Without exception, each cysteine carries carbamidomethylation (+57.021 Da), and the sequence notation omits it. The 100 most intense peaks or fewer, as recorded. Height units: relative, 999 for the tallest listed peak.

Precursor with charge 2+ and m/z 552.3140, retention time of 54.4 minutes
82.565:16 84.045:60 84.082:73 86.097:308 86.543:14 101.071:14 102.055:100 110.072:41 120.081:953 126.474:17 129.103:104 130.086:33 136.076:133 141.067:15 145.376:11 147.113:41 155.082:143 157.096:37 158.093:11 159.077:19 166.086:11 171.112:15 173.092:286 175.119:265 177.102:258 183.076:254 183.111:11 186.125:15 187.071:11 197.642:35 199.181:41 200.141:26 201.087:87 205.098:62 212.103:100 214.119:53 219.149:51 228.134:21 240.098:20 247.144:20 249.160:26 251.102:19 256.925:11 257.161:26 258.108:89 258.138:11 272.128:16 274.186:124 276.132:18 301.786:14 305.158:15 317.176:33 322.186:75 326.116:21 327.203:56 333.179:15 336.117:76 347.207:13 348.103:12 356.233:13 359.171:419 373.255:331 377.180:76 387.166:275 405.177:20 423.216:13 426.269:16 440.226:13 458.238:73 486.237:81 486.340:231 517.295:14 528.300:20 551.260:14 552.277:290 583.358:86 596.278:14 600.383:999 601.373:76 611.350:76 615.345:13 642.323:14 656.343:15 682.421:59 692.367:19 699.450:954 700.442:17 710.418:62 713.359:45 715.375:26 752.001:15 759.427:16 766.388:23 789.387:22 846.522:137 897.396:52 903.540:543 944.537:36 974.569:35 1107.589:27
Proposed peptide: EAGFVNIVVR
Est. probability: 99%
Next best: none in contention
PTMs: none
Chemical formula: C50H82N14O14
Matched intensity: 73%
Bonds covered: 9 of 9
Protein match: S-adenosyl-L-methionine-dependent methyltransferase (SMACR_12883, A0A8S8ZAW5)
Measured neutral mass: 1102.613 Da
Annotated peaks: 84.045 = Imm-E-H2O | 86.097 = Imm-L/I | 102.055 = a1 | 120.081 = Imm-F | 158.093 = y1-NH3 | 173.092 = a2 | 175.119 = y1 | 177.102 = internal GF-CO | 183.076 = b2-H2O | 186.125 = internal VN-CO | 200.141 = internal NI-CO | 201.087 = b2 | 205.098 = internal GF | 214.119 = internal VN | 219.149 = internal FV-CO | 228.134 = internal NI | 240.098 = b3-H2O | 247.144 = internal FV | 257.161 = y2-NH3 | 258.108 = b3 | 274.186 = y2 | 276.132 = internal AGF | 327.203 = internal VNI | 356.233 = y3-NH3 | 373.255 = y3 | 377.180 = a4 | 387.166 = b4-H2O | 405.177 = b4 | 426.269 = internal VNIV | 486.237 = b5-H2O | 486.340 = y4 | 583.358 = y5-NH3 | 600.383 = y5 | 682.421 = y6-NH3 | 699.450 = y6 | 713.359 = b7-H2O | 846.522 = y7 | 903.540 = y8 | 974.569 = y9
Probable co-eluting peptide: VGDYLYGKLEALGEK, charge 3, m/z 552.30; its peaks: 147.113 = y1 | 157.096 = b2 | 333.179 = y3 | 517.295 = y5 | 759.427 = y7 | 944.537 = y9

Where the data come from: Sample: Sordaria macrospora. The sample: strain: R19027 (wild type); genotype: wild type; genome: PRJNA391581; material: mycelium; time: 7 days; medium: BMM liquid medium; method: trypsin digestion, pH 8. Protease used: trypsin.